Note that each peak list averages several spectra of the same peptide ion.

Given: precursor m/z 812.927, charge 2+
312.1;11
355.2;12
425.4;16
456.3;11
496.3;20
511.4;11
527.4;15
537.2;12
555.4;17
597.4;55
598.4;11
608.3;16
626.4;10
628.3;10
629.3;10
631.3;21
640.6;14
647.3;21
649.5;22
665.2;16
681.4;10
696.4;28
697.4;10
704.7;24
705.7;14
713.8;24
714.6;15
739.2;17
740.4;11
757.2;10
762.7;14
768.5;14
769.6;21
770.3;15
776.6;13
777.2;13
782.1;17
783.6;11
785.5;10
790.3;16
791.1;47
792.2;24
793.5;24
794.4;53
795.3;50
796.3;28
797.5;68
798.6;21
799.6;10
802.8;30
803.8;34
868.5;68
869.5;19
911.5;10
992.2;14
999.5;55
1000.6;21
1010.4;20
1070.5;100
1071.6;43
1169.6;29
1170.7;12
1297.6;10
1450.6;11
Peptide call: TPEQVAMATVTALHR
Estimated probability: 99%
Elemental formula: C69H117N21O22S; Calculated monoisotopic mass: 1623.8403 Da; Intensity explained: 52%; Backbone bonds with an ion: 11 of 14; Source protein: Fructose-bisphosphate aldolase B (Aldob, P00884); Organism: Rattus norvegicus; Order taken from the database: T1-E3, A12-L13
Peak labels: 1070.5: y10, 868.5: y8, 797.5: y7, 597.4: y5, 999.5: y9, 1071.6: y10 iso1, 803.8: p-H2O^2, 1169.6: y11, 696.4: y6, 649.5: y12^2, 798.6: y7 iso1, 1000.6: y9 iso1, 1010.4: b10-H2O, 496.3: y4, 869.5: y8 iso1, 555.4: b5, 608.3: b6-H2O, 1170.7: y11 iso1, 537.2: b5-H2O, 598.4: y5 iso1, 456.3: b4, 312.1: y2, 1450.6: b14, 911.5: b9-H2O, 626.4: b6, 757.2: b7, 697.4: y6 iso1, 1297.6: y12

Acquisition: Organism of origin: Rattus norvegicus. Fragmentation was done with CID. Fragment tolerance: 0.5 m/z.